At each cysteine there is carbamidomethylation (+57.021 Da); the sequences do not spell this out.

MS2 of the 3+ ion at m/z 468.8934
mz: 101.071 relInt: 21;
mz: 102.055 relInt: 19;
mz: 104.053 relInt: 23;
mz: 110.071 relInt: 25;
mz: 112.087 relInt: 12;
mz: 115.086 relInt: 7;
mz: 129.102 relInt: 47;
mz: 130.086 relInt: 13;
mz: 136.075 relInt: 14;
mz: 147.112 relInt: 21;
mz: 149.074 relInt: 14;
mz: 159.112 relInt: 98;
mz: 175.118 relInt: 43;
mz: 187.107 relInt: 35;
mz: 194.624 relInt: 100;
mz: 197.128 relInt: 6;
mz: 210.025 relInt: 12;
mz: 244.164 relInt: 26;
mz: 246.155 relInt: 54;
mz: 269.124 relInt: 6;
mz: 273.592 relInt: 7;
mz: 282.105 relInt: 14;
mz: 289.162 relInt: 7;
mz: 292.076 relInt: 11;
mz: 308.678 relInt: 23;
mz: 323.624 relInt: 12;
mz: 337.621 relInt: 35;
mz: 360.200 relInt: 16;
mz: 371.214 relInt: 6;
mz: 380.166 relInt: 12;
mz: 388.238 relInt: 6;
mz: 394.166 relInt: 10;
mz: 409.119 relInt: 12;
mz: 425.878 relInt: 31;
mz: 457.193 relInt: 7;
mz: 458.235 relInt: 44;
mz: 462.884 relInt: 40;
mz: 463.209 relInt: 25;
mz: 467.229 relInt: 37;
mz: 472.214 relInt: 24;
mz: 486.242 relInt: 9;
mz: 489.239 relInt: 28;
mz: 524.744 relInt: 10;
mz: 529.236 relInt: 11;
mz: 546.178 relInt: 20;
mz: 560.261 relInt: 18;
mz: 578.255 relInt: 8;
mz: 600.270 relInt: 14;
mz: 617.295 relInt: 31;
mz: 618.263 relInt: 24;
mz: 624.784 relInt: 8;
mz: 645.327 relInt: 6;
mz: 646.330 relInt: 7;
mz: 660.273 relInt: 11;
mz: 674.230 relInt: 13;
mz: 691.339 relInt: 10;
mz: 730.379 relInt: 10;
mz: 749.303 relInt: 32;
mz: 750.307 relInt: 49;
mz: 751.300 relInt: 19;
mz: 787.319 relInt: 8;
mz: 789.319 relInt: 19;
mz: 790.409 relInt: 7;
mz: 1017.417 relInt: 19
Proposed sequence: ERAN[+0.9840]GMELDGRR
Probability correct: 0.99
Monoisotopic mass: 1403.6576 Da | Precursor error: +0.6 ppm | Explained intensity: 34% | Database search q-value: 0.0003 | Neutral mass: 1403.658 Da | Residues whose order the peaks leave open: L8-D9, G10-R11
Identified fragments: 102.055 a1, 104.053 immonium M, 112.087 immonium R-NH3, 175.118 y1, 194.624 y3++, 269.124 b2-NH3, 308.678 y5++, 371.214 y3-NH3, 388.238 y3, 425.878 y11+++, 462.884 precursor-H2O+++, 467.229 y8++, 472.214 b4, 486.242 y4-NH3, 524.744 y9++, 529.236 b5, 560.261 y10++, 660.273 b6, 789.319 b7, 1017.417 b9

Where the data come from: The study's record names Homo sapiens and Mus musculus. The protease here was trypsin. The data come from Q Exactive.